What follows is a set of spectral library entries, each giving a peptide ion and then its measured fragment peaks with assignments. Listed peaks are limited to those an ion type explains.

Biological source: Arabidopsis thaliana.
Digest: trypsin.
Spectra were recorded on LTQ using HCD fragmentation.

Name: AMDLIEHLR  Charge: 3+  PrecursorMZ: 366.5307
(104.053 29) = imm(M)
(110.071 47) = imm(H)
(175.090 86) = a(2)
(175.118 45) = y(1)
(203.084 13) = b(2)
(213.134 10) = y(3)^2
(288.203 20) = y(2)
(334.198 25) = y(5)^2
(390.739 13) = y(6)^2
(425.261 54) = y(3)
(448.255 16) = y(7)^2
(536.292 8) = y(4)-18
(554.304 100) = y(4)
(667.388 69) = y(5)
(780.470 12) = y(6)
(895.500 13) = y(7)
Match probability: 99%

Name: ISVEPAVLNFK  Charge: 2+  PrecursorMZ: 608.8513
(120.081 80) = imm(F)
(129.102 70) = y(1)-18
(130.086 10) = y(1)-17
(147.113 19) = y(1)
(173.128 35) = a(2)
(183.112 16) = b(2)-18
(201.123 80) = b(2)
(268.166 14) = internal-PAV
(282.181 55) = b(3)-18
(294.181 10) = y(2)
(300.192 10) = b(3)
(381.248 8) = internal-PAVL
(394.736 38) = y(7)^2
(408.224 21) = y(3)
(429.234 8) = b(4)
(495.290 9) = internal-PAVLN
(504.279 11) = y(4)-17
(521.307 23) = y(4)
(620.374 8) = y(5)
(674.384 16) = y(6)-17
(788.466 100) = y(7)
(899.491 10) = y(8)-18
(917.510 17) = y(8)
(1016.577 11) = y(9)
(1103.610 13) = y(10)
Match probability: 99%

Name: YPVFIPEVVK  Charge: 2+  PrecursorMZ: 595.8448
(102.055 5) = imm(E)
(120.081 37) = imm(F)
(129.102 21) = y(1)-18
(130.086 16) = y(1)-17
(136.075 87) = imm(Y)
(147.113 28) = y(1)
(169.133 90) = internal-PV-28
(183.148 8) = internal-IP-28
(197.128 63) = internal-PV
(199.107 7) = internal-PE-28
(201.123 8) = internal-EV-28
(211.143 5) = internal-IP
(219.149 6) = internal-VF-28
(227.102 18) = internal-PE
(229.118 4) = internal-EV
(233.127 52) = a(2)
(233.165 8) = internal-FI-28
(246.181 16) = y(2)
(247.144 11) = internal-VF
(261.123 58) = b(2)
(261.157 5) = internal-FI
(326.171 32) = internal-PEV
(328.185 3) = internal-EVV
(344.196 31) = internal-PVF
(345.249 14) = y(3)
(360.189 11) = b(3)
(425.239 18) = internal-PEVV
(457.280 11) = internal-PVFI
(479.268 4) = a(4)
(507.261 9) = b(4)
(514.312 53) = y(9)^2
(571.344 100) = y(5)
(592.347 5) = a(5)
(620.342 6) = b(5)
(684.427 32) = y(6)
(831.496 91) = y(7)
(930.565 44) = y(8)
(945.509 3) = b(8)
(1027.624 7) = y(9)
Match probability: 99%

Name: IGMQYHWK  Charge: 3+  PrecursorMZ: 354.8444
(101.071 33) = imm(Q)
(104.053 22) = imm(M)
(110.071 43) = imm(H)
(129.102 100) = y(1)-18
(130.086 61) = y(1)-17
(136.075 58) = imm(Y)
(143.118 64) = a(2)
(147.112 91) = y(1)
(159.091 15) = imm(W)
(171.113 9) = b(2)
(316.165 12) = y(2)-17
(317.126 8) = internal-GMQ
(333.190 37) = y(2)
(372.678 24) = y(5)-17^2
(429.189 18) = internal-QYH
(446.709 9) = y(6)^2
(470.249 21) = y(3)
(475.220 11) = y(7)^2
(487.209 10) = internal-YHW
(633.313 22) = y(4)
(744.346 22) = y(5)-17
(761.372 19) = y(5)
Match probability: 99%

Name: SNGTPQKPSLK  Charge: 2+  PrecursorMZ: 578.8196
(101.071 3) = imm(Q)
(129.102 26) = y(1)-18
(130.086 15) = y(1)-17
(131.081 5) = internal-GT-28
(147.112 34) = y(1)
(159.076 9) = internal-GT
(174.087 5) = a(2)
(185.055 11) = b(2)-17
(201.123 3) = internal-SL
(202.082 46) = b(2)
(226.118 20) = internal-PQ
(226.155 5) = internal-KP
(241.093 7) = b(3)-18
(242.076 6) = b(3)-17
(259.103 32) = b(3)
(260.196 6) = y(2)
(273.119 3) = internal-NGT
(332.157 5) = a(4)
(342.140 22) = b(4)-18
(343.122 9) = b(4)-17
(347.230 4) = y(3)
(354.213 21) = internal-PQK
(360.151 17) = b(4)
(390.243 4) = y(7)-18^2
(399.246 43) = y(7)^2
(426.270 6) = y(4)-18
(444.281 55) = y(4)
(449.770 6) = y(8)^2
(469.276 10) = y(9)-18^2
(478.281 7) = y(9)^2
(535.303 6) = y(10)^2
(569.817 19) = precursor-18^2
(572.376 12) = y(5)
(651.383 9) = internal-PQKPSL
(700.435 4) = y(6)
(779.477 4) = y(7)-18
(797.486 100) = y(7)
(898.542 4) = y(8)
(955.556 13) = y(9)
Match probability: 99%